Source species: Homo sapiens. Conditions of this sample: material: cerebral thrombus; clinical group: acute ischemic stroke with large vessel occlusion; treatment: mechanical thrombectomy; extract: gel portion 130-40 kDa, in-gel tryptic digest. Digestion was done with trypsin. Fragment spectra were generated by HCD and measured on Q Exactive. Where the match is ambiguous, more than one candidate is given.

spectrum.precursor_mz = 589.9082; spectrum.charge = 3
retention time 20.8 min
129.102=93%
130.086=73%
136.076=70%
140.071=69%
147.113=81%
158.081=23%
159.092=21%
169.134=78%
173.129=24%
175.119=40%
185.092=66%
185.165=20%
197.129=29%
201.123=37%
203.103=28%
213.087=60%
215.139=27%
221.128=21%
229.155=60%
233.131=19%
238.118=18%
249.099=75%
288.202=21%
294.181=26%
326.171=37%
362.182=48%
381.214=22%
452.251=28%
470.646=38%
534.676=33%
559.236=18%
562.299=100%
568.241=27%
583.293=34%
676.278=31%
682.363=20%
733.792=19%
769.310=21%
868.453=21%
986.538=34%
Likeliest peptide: ETADTDTADQVMASFK with a potassium ion in place of a proton (+37.956 Da); the site is not settled - 0.90
Taxon: Homo sapiens
Measured neutral mass: 1766.703 Da
Assignments: 129.102 -> y1-H2O+; 147.113 -> y1+; 130.086 -> y1-NH3+; 213.087 -> b2-H2O+; 583.293 -> y5+; 676.278 -> y12++; 452.251 -> y4+; 203.103 -> a2+; 568.241 -> y10++; 294.181 -> y2+; 381.214 -> y3+; 769.310 -> y14++; 682.363 -> y6+; 733.792 -> y13++; 559.236 -> y10-H2O++